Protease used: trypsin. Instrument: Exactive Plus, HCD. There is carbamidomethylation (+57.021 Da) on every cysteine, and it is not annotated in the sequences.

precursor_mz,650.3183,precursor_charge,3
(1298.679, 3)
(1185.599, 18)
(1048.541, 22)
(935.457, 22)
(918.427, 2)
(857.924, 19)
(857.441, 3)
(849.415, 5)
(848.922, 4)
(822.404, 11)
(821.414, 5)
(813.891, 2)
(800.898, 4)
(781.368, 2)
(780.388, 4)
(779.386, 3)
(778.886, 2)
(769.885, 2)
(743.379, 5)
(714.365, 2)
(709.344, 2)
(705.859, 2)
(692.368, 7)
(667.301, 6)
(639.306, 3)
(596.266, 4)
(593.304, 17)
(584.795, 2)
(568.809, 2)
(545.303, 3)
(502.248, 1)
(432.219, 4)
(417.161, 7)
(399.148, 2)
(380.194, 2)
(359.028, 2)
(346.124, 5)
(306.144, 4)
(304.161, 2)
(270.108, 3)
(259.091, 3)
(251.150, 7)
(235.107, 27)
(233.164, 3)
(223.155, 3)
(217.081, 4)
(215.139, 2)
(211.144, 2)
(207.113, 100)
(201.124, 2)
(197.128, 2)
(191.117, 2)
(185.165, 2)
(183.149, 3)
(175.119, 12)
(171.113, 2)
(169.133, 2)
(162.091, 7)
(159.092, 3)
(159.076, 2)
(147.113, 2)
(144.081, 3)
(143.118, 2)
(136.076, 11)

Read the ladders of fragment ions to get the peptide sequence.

At charge 3+, a precursor m/z of 650.3183 gives a neutral mass of 1947.933 Da.

y series, read from the C-terminus, beginning at water plus a proton (19.018):
y1 175.119: +156.101 = R
y2 304.161: +129.042 = E
y3 432.219: +128.058 = Q
y4 545.303: +113.084 = L/I
y5 692.368: +147.065 = F
y6 821.414: +129.046 = E
y7 935.457: +114.043 = N
y8 1048.541: +113.084 = L/I
y9 1185.599: +137.058 = H
y10 1298.679: +113.080 = L/I
Subtracting the last y ion from MH+: 650.26 = a stretch of undetermined residues

b ladder, starting at 1.007 for a proton, read from the N-terminus:
b2 235.107: +234.100 = a gap that could be A + Y, or F + S, or H + P
b3 306.144: +71.037 = A

Across the two ladders, b 306.144 to the complement of y 1298.679: 345.12 = a stretch of undetermined residues

From these steps alone: [234.100 Da]A[345.12 Da]LHLNEFLQER. Any L could be I.

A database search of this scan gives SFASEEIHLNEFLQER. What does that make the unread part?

- SF: calculated 234.100, observed 234.100
- SEE: calculated 345.117, observed 345.12
Calculated mass 1947.933 Da; observed 1947.933 Da.

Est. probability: 99%
Labelled peaks: y1 (175.119), y2 (304.161), y3 (432.219), y4 (545.303), y5 (692.368), y6 (821.414), y7 (935.457), y8 (1048.541), y9 (1185.599), y9^2 (593.304), y10 (1298.679), y11^2 (714.365), y12^2 (778.886), y13^2 (822.404), y14^2 (857.924), b2 (235.107), b3 (306.144), y7-17 (918.427), y9-17^2 (584.795), y11-17^2 (705.859), y12-18^2 (769.885), y13-17^2 (813.891), y14-18^2 (848.922), y14-17^2 (849.415), a2 (207.113), int AS (159.076), int SE (217.081), int IH-28 (223.155), int IH (251.150), int EE (259.091), int SEE (346.124), int EIH (380.194), int ASEE (417.161), y12^2 13C (779.386)